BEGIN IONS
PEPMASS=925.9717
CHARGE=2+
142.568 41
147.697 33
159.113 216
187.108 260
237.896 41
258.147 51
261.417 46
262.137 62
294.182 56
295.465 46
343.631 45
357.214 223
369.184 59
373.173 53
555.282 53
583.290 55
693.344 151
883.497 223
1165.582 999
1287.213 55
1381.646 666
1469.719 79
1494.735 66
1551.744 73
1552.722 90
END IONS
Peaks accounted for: y2 +DK (262.137) | y6 (693.344) | y10 (1165.582) | y10++ (583.290) | y12 +SE (1381.646) | y13 +I (1494.735) | y14 +G (1551.744) | b2 +SV (187.108) | b4 +LG (357.214) | y3-H2O (373.173) | a2 (159.113) | internal KE (258.147)
Best match: SVLGISEPFEVSSKEDK
Match confidence: 90%
Alternatives: n/a
PTMs: none; Calculated monoisotopic mass: 1849.9309 Da; Cleavages seen: 7 of 16; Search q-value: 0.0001; Protein: Inositol polyphosphate 5-phosphatase K-like isoform X1 (LOC113498844, A0A7E5W2C2); Protein positions: 499-515; Measured neutral mass: 1849.929 Da; Residues whose order the peaks leave open: S1-V2, S6-E7, P8-V11, S12-E15, D16-K17

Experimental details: The study's record names Spodoptera frugiperda and Trichoplusia ni. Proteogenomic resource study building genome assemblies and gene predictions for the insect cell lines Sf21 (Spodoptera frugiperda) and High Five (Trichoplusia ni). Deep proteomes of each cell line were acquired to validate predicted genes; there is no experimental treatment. Experimental condition: strain: High Five; material: cells; extract: tryptic peptides, high pH reversed-phase prefractionated; method: MaxQuant Andromeda peak list, HCD FTMS. Proteolytic enzyme: trypsin. Fragment m/z values are singly charged equivalents where a charge could be assigned, and as recorded otherwise.